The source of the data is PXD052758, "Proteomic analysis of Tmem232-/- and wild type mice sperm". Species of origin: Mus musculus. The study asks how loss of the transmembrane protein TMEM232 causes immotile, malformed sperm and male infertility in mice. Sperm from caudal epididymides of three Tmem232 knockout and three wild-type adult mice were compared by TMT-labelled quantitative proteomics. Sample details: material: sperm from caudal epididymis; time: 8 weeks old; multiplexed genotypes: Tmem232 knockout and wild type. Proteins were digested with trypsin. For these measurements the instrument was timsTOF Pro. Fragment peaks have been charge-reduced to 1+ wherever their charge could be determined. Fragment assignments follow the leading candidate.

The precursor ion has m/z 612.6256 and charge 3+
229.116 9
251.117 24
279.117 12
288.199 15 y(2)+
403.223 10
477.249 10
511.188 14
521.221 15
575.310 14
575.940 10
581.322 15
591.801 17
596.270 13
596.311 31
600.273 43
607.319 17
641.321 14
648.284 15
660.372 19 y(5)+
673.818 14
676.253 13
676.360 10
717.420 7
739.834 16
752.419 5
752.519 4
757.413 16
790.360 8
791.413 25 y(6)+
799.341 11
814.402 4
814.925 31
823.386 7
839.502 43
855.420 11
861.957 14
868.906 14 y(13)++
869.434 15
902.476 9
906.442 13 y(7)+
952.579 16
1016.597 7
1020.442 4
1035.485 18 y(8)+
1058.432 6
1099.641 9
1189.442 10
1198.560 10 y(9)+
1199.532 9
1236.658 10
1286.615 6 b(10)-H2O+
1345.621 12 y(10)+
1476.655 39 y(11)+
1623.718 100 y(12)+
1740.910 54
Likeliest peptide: VLFMFYEDMKEDIR
Estimated probability: 99%
Molecular formula: C84H126N18O24S2
Explained intensity: 30%
Backbone bonds with an ion: 10 of 13
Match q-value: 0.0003
Residues the ladder does not order: K10-D12, I13-R14